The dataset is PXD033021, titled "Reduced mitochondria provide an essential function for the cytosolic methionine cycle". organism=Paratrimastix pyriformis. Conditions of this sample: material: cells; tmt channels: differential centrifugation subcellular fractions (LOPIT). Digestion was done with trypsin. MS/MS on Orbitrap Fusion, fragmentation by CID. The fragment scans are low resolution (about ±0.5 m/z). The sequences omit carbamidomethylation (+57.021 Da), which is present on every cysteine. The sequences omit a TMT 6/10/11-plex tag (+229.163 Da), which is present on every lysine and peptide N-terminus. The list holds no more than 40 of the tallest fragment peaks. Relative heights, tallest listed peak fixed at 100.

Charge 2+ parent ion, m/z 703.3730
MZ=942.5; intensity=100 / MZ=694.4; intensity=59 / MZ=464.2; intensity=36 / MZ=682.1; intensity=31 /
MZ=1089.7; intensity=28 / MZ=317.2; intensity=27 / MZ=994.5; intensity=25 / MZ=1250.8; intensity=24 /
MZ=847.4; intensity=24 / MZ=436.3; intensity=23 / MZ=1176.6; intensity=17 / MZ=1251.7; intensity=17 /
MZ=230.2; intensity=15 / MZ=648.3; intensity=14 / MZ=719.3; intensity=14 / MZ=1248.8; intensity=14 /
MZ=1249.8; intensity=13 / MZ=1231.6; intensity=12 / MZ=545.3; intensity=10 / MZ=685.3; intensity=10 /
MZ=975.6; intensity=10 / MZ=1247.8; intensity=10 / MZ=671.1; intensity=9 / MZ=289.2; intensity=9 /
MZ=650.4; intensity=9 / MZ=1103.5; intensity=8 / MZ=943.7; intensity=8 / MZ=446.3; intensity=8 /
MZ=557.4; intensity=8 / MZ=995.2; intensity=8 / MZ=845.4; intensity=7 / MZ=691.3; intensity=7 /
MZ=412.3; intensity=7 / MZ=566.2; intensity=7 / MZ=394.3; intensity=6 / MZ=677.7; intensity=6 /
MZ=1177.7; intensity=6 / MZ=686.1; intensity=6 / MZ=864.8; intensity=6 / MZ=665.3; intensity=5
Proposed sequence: SFPSAQQQQR
Match confidence: 0.99
Runners-up: none in contention
Mass error: +0.1 ppm | Matched intensity: 61% | Protein: RNA recognition motif (PAPYR_305, A0ABQ8UZQ8) | Location: 234-243 | Taxon: Paratrimastix pyriformis | Order taken from the database: none
Ions assigned:
845.4  y7
942.5  y8
1089.7  y9
545.3  y9++
317.2  b1
464.2  b2
648.3  b4
719.3  b5
847.4  b6
975.6  b7
1103.5  b8
1231.6  b9
446.3  b2-H2O
289.2  a1
436.3  a2
691.3  a5
694.4  precursor-H2O++
943.7  y8 isotope